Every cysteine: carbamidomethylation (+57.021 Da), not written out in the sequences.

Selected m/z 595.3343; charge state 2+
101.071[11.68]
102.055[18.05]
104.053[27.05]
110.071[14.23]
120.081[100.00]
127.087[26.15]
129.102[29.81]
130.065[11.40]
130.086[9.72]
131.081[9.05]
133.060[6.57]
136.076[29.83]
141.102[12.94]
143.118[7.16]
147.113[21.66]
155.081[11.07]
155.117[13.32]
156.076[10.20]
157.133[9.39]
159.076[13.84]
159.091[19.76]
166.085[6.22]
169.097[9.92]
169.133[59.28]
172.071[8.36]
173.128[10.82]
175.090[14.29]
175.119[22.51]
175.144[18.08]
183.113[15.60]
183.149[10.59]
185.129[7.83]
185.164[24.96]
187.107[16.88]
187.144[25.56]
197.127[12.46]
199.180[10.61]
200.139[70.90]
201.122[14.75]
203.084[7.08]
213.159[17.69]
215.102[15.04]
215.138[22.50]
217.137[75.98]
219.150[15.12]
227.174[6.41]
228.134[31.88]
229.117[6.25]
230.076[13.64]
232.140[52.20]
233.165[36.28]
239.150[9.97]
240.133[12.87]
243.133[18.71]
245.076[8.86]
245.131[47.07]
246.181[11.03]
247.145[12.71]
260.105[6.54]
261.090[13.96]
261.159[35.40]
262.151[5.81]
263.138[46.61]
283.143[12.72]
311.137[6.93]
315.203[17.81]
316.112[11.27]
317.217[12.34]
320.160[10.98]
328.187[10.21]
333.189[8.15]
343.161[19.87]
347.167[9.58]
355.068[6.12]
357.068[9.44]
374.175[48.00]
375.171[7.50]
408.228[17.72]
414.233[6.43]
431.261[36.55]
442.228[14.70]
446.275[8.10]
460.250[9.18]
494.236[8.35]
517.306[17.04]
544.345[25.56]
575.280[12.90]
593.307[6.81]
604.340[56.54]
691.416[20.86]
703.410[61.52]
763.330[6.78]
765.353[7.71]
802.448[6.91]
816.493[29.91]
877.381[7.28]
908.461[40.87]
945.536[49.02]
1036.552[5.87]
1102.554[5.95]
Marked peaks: y1 +R (175.119) | y2 +S (262.151) | y3 +A (333.189) | y4 +I (446.275) | y5 +A (517.306) | y6 +S (604.340) | y7 +V (703.410) | y8 +I (816.493) | y9 +E (945.536) | b2 +LM (245.131) | b3 +E (374.175) | a2 (217.137) | imm(E) (102.055) | imm(M) (104.053)
Proposed peptide: LMEIVSAIASR - almost certain
Formula: C51H92N14O16S | Mass error: +0.3 ppm | Matched intensity: 24% | Cleavages seen: 9 of 10 | Neutral mass: 1188.654 Da
Looks chimeric with: IFDNMQKPAFVFDGR/3 at m/z 595.63, with y2 (232.140) | b2 (261.159) | y3 (347.167) | y4 (494.236) | y5 (593.307) | y8 (908.461) | y9 (1036.552)

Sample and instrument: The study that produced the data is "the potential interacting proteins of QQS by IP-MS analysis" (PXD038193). The sample analysed here came from Arabidopsis thaliana. Experimental condition: material: anthers; time: flower stage 12-15; genotype: QQS overexpression (35S:QQS-GFP); extract: anti-GFP immunoprecipitation. The digesting enzyme was trypsin. Recorded with HCD fragmentation (instrument: LTQ).